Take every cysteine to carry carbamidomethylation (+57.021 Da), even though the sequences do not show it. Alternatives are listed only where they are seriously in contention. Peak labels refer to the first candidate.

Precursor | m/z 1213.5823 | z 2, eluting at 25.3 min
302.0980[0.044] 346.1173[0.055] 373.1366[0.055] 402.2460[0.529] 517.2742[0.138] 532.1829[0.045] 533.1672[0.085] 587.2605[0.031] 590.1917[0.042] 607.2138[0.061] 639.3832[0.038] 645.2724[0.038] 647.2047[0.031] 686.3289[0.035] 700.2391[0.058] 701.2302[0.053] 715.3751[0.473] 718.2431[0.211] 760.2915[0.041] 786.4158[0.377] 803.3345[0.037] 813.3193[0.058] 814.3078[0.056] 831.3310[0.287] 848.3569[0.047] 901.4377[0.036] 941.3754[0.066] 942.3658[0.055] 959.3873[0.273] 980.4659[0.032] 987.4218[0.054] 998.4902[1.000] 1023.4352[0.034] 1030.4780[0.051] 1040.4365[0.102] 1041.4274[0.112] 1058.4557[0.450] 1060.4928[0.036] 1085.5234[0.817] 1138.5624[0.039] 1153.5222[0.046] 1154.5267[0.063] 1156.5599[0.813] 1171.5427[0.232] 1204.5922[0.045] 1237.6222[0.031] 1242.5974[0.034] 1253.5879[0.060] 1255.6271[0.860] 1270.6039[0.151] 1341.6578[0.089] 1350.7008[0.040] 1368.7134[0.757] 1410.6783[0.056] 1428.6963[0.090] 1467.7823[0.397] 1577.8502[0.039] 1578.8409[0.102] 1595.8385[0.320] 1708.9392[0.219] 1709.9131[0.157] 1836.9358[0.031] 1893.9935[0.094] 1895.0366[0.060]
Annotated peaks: b3 at 302.0980, internal CGQ at 346.1173, b4 at 373.1366, y4 at 402.2460, y5 at 517.2742, b5 at 533.1672, b6 at 590.1917, b7-H2O at 700.2391, y7 at 715.3751, b7 at 718.2431, y8 at 786.4158, a8 at 803.3345, b8-H2O at 813.3193, b8-NH3 at 814.3078, b8 at 831.3310, y9 at 901.4377, b9-H2O at 941.3754, b9-NH3 at 942.3658, b9 at 959.3873, y10 at 998.4902, b10-NH3 at 1041.4274, b10 at 1058.4557, y11 at 1085.5234, b11-H2O at 1153.5222, b11-NH3 at 1154.5267, y12 at 1156.5599, b11 at 1171.5427, parent-H2O²⁺ at 1204.5922, y13-H2O at 1237.6222, b12-NH3 at 1253.5879, y13 at 1255.6271, b12 at 1270.6039, b13 at 1341.6578, y14-H2O at 1350.7008, y14 at 1368.7134, b14-H2O at 1410.6783, y15 at 1467.7823, y16 at 1595.8385, y17 at 1708.9392, y19 at 1893.9935
Putative IDs:
* ADDACGQLQVIVASPDAPTN[+0.9840]GLGR, 99%
Mods: deamidation on N20
Molecular formula: C100H164N30O38S
Calculated mass: 2425.1544 Da
Share of listed intensity explained: 88%
Cleavages seen: 17 of 23
Species: Myxococcus xanthus
Neutral mass: 2425.150 Da

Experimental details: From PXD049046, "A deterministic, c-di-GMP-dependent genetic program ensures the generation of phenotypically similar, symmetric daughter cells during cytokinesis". The sample was obtained from Myxococcus xanthus. The sample: material: cells; treatment: biotin 100 µM and cephalexin 35 µg/ml; time: 4 h; medium: 1% CTT liquid medium; extract: streptavidin enrichment of biotinylated proteins, on-bead tryptic digest. Proteolysis: trypsin. Note that the data were acquired on Orbitrap Exploris 480 with HCD fragmentation.